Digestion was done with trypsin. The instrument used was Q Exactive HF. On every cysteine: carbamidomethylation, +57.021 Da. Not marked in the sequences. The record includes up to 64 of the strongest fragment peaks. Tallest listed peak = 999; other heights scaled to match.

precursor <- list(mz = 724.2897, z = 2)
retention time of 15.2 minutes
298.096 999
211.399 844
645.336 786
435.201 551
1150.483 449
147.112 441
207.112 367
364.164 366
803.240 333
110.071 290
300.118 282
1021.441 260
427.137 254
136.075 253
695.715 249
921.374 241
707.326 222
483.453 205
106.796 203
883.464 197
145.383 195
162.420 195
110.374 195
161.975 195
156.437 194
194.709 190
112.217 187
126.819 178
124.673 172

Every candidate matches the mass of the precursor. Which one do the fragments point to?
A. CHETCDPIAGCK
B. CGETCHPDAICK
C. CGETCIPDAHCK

A, namely CHETCDPIAGCK.

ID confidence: 99%
Ions assigned:
mz,ion
110.071,H immonium
147.112,y1
298.096,b2
364.164,y3
427.137,b3
435.201,y4
645.336,y6
803.240,b6
1021.441,y9
1150.483,y10